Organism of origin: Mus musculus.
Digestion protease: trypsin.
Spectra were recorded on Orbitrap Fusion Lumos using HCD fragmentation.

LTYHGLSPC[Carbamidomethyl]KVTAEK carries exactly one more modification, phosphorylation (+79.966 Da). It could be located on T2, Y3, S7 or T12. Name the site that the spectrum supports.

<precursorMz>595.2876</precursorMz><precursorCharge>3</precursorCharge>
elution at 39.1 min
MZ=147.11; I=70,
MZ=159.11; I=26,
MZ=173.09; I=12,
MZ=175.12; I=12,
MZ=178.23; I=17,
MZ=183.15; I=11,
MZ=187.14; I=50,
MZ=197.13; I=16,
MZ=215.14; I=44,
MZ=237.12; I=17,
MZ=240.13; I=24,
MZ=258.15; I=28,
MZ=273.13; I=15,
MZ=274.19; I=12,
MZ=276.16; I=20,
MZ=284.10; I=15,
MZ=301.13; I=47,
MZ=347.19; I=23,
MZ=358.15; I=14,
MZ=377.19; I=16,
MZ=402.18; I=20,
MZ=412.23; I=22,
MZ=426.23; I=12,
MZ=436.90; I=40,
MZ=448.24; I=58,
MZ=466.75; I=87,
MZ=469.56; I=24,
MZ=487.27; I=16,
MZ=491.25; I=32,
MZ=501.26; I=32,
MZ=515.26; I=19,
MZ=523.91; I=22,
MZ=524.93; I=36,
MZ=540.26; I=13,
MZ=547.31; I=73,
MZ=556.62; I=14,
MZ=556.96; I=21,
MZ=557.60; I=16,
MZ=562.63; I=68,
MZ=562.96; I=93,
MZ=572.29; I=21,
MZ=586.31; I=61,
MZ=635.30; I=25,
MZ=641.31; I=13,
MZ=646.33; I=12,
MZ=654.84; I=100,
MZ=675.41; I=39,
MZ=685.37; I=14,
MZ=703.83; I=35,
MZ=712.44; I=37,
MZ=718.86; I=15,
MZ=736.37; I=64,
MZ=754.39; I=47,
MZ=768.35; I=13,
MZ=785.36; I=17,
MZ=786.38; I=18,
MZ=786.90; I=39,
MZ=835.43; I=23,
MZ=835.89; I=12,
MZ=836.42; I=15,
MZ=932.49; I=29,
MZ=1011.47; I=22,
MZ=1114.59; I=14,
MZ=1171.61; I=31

The modification is on S7: LTYHGLS[Phospho]PC[Carbamidomethyl]KVTAEK. For b5 at 572.29, y11²⁺ at 635.30 and y12²⁺ at 703.83, S7 gives a match and placement on Y3 gives none. Supporting ion data: b2 at 215.14, y11²⁺ at 635.30 and y12²⁺ at 703.83. Fit: S7, not T2. Evidence: y4 at 448.24, y8²⁺ at 466.75 and y5 at 547.31. Fits S7. Does not fit T12.

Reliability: 99%
Interpreted peaks: y1 = 147.11, int(TA) = 173.09, a2 = 187.14, b2-H2O = 197.13, b2 = 215.14, y2-H2O = 258.15, int(YH-CO) = 273.13, y2 = 276.16, int(YH) = 301.13, y3 = 347.19, int(YHG) = 358.15, int(TYH) = 402.18, b8-H3PO4²⁺ = 426.23, y4 = 448.24, y8²⁺ = 466.75, y12³⁺ = 469.56, a4 = 487.27, y9-H3PO4²⁺ = 501.26, b4 = 515.26, y13³⁺ = 523.91, y5 = 547.31, y14³⁺ = 557.60, precursor-H3PO4³⁺ = 562.63, precursor-H3PO4³⁺ M+1 = 562.96, b5 = 572.29, y11-H3PO4²⁺ = 586.31, y11²⁺ = 635.30, y12-H3PO4²⁺ = 654.84, y6 = 675.41, b6 = 685.37, y12²⁺ = 703.83, y13-H3PO4²⁺ = 736.37, b7-H3PO4 = 754.39, y13²⁺ = 785.36, y14-H3PO4²⁺ = 786.90, y7 = 835.43, y14²⁺ = 835.89, y8 = 932.49, b9-H3PO4 = 1011.47, y10-H3PO4 = 1114.59, y11-H3PO4 = 1171.61